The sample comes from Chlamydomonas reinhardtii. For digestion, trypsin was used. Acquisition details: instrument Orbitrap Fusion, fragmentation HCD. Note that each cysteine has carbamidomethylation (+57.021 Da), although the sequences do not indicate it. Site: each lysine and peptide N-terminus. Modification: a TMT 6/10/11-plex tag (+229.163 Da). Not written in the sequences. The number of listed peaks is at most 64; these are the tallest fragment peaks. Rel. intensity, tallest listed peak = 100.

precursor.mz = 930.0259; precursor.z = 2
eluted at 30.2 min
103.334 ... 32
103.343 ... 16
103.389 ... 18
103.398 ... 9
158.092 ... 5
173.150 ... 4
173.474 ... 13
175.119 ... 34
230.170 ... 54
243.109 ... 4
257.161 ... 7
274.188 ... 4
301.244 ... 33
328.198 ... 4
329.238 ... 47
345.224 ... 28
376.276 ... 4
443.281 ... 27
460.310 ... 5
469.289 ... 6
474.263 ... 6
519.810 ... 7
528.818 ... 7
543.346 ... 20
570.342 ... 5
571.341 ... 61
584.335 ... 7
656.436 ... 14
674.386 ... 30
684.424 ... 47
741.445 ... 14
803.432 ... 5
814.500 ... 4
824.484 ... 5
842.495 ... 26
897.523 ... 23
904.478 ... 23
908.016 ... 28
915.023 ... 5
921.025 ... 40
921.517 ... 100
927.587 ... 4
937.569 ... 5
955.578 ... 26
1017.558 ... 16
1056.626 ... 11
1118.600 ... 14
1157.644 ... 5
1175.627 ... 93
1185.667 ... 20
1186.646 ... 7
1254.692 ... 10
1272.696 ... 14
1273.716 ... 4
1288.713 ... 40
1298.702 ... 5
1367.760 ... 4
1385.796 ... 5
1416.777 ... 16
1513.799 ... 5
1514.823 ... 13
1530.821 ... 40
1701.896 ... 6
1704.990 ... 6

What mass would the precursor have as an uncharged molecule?
Evaluating 2 × (m/z − 1.00728) gives 1858.037 Da.

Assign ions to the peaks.
175.119 [y1], 274.188 [y2], 345.224 [y3], 474.263 [y4], 674.386 [y6], 803.432 [y7], 904.478 [y8], 1017.558 [y9], 1118.600 [y10], 1175.627 [y11], 1288.713 [y12], 1416.777 [y13], 1530.821 [y14], 329.238 [b1], 443.281 [b2], 571.341 [b3], 684.424 [b4], 741.445 [b5], 842.495 [b6], 955.578 [b7], 1056.626 [b8], 1185.667 [b9], 1272.696 [b10], 1385.796 [b11], 1514.823 [b12], 158.092 [y1-NH3], 257.161 [y2-NH3], 328.198 [y3-NH3], 1513.799 [y14-NH3], 824.484 [b6-H2O], 937.569 [b7-H2O], 1254.692 [b10-H2O], 1367.760 [b11-H2O], 301.244 [a1], 543.346 [a3], 814.500 [a6], 927.587 [a7], 921.025 [p-H2O++], 921.517 [p-NH3++], 243.109 [NQ internal], 230.170 [intact tag]

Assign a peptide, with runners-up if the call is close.
#1 VNQIGTITESIEAVR (confidence 99%)

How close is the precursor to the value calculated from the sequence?
Referenced to the computed m/z of 930.0254, the error is +0.5 ppm.

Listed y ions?
y1, y2, y3, y4, y6, y7, y8, y9, y10, y11, y12, y13 and y14.

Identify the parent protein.
Enolase (ENO, P31683), residues 283 to 297; it is shared, with other genes numbering 1.